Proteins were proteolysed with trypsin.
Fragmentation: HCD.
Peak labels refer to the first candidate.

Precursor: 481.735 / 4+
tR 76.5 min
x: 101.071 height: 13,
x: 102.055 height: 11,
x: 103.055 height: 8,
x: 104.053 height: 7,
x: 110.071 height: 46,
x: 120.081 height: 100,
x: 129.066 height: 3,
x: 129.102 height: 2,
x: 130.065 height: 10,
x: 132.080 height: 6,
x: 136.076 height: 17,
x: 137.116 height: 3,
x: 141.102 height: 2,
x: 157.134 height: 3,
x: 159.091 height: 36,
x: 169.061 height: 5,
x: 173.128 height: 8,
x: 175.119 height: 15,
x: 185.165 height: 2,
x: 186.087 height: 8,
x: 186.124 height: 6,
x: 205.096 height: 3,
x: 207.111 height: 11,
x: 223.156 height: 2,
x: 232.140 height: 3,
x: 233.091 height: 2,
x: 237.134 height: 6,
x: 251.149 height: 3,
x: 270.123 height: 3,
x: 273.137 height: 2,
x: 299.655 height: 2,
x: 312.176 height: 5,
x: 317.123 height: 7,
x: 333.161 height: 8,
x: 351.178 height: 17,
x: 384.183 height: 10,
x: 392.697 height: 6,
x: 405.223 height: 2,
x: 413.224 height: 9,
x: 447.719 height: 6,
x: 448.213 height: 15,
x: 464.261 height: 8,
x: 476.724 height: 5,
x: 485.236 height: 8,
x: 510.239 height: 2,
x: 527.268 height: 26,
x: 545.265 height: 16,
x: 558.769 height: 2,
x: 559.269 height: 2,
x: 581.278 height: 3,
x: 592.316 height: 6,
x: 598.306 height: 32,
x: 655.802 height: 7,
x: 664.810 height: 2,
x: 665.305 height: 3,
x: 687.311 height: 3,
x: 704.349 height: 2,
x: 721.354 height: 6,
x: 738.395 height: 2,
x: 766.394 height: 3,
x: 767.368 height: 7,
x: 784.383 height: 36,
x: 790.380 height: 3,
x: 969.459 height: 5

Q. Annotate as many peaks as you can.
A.
120.081	immonium F
110.071	immonium H
784.383	y6
159.091	immonium W
598.306	y5
527.268	y4
351.178	b3
448.213	y7-NH3++
175.119	y1
101.071	immonium Q
102.055	immonium E
384.183	y6-NH3++
413.224	y3
333.161	b3-H2O
485.236	y8++
186.087	internal-GQ
464.261	b4
767.368	y6-NH3
592.316	b5
186.124	a2
721.354	b6
392.697	y6++
237.134	internal-VH
447.719	y7-H2O++
476.724	y8-NH3++
312.176	y2
969.459	y8
251.149	internal-HI
581.278	y5-NH3
790.380	b7-H2O
205.096	internal-FG
559.269	y9++ isotope
558.769	y9++
299.655	y5++
510.239	y4-NH3
223.156	internal-HI-CO

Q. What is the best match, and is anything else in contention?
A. NVHIQESFGQWANTHR, probability 0.99